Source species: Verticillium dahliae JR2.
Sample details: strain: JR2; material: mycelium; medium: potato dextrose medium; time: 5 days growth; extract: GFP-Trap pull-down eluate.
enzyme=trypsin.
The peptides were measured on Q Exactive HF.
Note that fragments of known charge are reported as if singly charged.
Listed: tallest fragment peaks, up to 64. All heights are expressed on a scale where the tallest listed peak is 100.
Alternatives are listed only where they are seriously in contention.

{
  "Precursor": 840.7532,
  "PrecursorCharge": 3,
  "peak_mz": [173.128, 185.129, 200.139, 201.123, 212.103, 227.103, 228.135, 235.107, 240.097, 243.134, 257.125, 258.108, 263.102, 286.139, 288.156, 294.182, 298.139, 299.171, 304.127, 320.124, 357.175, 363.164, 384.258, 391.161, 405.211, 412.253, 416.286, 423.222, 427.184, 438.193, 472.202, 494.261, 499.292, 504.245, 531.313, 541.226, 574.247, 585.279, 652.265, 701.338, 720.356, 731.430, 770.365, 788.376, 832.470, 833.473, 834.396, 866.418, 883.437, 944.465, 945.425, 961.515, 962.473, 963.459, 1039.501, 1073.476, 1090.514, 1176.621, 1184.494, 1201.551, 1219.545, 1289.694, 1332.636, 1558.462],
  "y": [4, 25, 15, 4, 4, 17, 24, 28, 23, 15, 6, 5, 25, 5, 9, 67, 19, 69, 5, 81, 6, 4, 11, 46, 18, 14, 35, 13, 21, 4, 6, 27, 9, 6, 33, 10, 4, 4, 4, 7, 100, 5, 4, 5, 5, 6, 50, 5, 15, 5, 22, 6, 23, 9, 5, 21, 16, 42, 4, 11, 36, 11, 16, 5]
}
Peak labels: y_2 +FK (294.182) | y_3 +E (423.222) | y_4 +A (494.261) | y_6 +PE (720.356) | y_7 +N (834.396) | y_8 +Q (962.473) | y_9 +Q (1090.514) | y_10 +E (1219.545) | y_11 +L (1332.636) | b_2 +AL (185.129) | b_3 +N (299.171) | b_4 +L (412.253) | b_5 +S (499.292) | b_7 +SD (701.338) | b_8 +S (788.376) | y_3-H2O (405.211) | y_8-H2O (944.465) | y_8-NH3 (945.425) | y_9-NH3 (1073.476) | y_10-H2O (1201.551) | b_8-H2O (770.365) | b_9-H2O (883.437) | a_4 (384.258) | internal LS-CO (173.128) | internal LN-CO (200.139) | internal LS (201.123) | internal NP (212.103) | internal PE (227.103) | internal LN (228.135) | internal EQ-H2O (240.097) | internal LE (243.134) | internal QQ (257.125) | internal EQ (258.108) | internal LSS (288.156) | internal PEA (298.139) | internal PEAE (427.184) | internal PEAEF (574.247)
Top hit: ALNLSSDSISSLLEQQNPEAEFK
Confidence: near certain
Elemental formula: C108H174N28O41; Precursor mass error: -0.5 ppm; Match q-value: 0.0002; Protein's organism: Verticillium dahliae; Stretches of unproven order: A1-L2, S6-D7, I9-L12, P18-E19, F22-K23